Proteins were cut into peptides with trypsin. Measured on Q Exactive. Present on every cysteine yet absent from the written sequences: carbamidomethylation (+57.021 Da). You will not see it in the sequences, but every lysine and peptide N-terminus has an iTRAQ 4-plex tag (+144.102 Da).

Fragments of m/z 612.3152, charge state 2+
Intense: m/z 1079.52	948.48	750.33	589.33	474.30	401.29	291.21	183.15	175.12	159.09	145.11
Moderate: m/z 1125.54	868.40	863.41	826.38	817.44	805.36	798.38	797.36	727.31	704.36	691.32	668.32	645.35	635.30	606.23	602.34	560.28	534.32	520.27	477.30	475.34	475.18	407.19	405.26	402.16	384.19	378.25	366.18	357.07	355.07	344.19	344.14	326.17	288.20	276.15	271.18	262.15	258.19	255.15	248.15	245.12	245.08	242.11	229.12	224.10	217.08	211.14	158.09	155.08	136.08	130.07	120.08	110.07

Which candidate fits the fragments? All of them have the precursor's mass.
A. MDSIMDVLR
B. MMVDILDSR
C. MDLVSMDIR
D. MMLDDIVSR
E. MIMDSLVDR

Option D.

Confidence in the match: very strong, 99%
Labelled peaks:
- 175.12: y1 +R
- 262.15: y2 +S
- 474.30: y4 +IV
- 589.33: y5 +D
- 704.36: y6 +D
- 817.44: y7 +L
- 948.48: y8 +M
- 276.15: b1 +M
- 407.19: b2 +M
- 520.27: b3 +L
- 635.30: b4 +D
- 750.33: b5 +D
- 863.41: b6 +I
- 158.09: y1-NH3
- 245.12: y2-NH3
- 344.19: y3-NH3
- 248.15: a1
- 344.14: int LDD
- 475.18: int MLDD
- 145.11: whole tag